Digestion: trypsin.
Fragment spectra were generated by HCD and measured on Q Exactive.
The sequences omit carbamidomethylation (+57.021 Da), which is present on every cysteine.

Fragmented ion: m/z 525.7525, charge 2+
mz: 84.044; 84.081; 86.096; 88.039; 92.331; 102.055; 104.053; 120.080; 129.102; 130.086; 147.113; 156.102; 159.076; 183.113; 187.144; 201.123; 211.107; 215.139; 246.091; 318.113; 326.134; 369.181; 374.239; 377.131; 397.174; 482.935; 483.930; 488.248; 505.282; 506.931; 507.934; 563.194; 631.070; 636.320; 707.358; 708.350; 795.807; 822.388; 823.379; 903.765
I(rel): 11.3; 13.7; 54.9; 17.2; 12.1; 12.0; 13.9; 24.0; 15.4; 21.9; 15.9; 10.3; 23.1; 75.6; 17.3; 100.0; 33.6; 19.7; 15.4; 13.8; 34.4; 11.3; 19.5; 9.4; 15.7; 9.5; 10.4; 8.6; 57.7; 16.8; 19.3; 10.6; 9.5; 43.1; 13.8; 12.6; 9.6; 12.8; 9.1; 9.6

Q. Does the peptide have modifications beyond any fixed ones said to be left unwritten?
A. No modifications to list.

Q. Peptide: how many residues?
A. A total of 9 residues.

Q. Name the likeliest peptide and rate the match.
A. EVDAMMNIK
Estimated confidence: 99%
Alternative assignments: none

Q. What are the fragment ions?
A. y1 147.113, y3 374.239, y4 505.282, y5 636.320, y6 707.358, y7 822.388, y1-H2O 129.102, y1-NH3 130.086, y4-NH3 488.248, b2-H2O 211.107, b3-H2O 326.134, b4-H2O 397.174, a1 102.055, a2 201.123, MN internal 246.091, DAM internal 318.113, MMN internal 377.131, imm. E-H2O 84.044, imm. K-NH3 84.081, imm. L/I 86.096, imm. D 88.039, imm. M 104.053

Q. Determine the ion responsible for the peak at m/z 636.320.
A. For m/z 636.320, the assignment is y5: the last 5 residues (MMNIK), charge 1+.

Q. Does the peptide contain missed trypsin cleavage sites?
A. None were missed.

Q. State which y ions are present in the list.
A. y1, y3, y4, y5, y6 and y7.

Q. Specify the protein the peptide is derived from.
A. LRR receptor-like serine/threonine-protein kinase IOS1 (IOS1, Q9C8I6, Arabidopsis thaliana), residues 365 to 373 (other genes whose proteins hold it: 3).